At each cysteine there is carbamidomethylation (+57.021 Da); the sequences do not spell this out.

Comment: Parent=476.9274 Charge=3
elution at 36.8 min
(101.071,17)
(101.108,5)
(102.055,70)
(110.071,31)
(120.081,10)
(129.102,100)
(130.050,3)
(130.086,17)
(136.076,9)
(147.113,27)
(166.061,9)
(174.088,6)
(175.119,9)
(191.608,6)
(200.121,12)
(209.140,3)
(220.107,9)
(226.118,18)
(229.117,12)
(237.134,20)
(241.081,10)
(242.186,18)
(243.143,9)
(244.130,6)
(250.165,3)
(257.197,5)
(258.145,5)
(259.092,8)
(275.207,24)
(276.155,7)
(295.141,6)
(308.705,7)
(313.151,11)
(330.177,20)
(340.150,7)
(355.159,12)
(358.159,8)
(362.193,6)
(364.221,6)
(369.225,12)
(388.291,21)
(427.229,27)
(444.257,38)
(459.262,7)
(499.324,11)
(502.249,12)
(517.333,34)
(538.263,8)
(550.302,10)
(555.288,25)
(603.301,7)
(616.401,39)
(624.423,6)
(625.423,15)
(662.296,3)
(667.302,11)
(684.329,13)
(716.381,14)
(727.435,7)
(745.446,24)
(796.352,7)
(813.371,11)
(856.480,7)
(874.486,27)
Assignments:
y1 +K	147.113
y2 +K	275.207
y3 +L	388.291
y4 +E	517.333
y5 +V	616.401
y5^2	308.705
y6 +E	745.446
y7 +E	874.486
y9^2 +PQ	550.302
b2 +KN	243.143
b3 +S	330.177
b4 +P	427.229
b5 +Q	555.288
b6 +E	684.329
b7 +E	813.371
y1-H2O	129.102
y1-NH3	130.086
y2-H2O	257.197
y4-H2O	499.324
y4-H2O^2	250.165
y6-H2O	727.435
y6-H2O^2	364.221
y7-H2O	856.480
b2-NH3	226.118
b3-NH3	313.151
b5-NH3	538.263
b6-NH3	667.302
b7-NH3	796.352
a1	101.108
internal-EV	229.117
internal-EE-H2O	241.081
internal-LK	242.186
internal-EE	259.092
internal-EEV-H2O	340.150
internal-PQE	355.159
internal-EEV	358.159
Q immonium	101.071
E immonium	102.055
Leading candidate: KNSPQEEVELKK
ID confidence: confident
Other contenders: none
PTMs: none | Molecular formula: C61H105N17O22 | Theoretical neutral mass: 1427.7620 Da | Bond coverage: 10 of 11 | Organism: Homo sapiens | Measured neutral mass: 1427.760 Da | Stretches of unproven order: K1-N2

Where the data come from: The sample derives from Homo sapiens. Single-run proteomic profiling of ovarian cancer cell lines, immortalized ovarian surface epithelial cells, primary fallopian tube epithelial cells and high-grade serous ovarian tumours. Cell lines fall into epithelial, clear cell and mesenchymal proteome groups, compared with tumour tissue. Experimental condition: material: high-grade serous ovarian tumour tissue; clinical group: high-grade serous ovarian cancer. Proteins were digested with trypsin. Fragmentation used: HCD.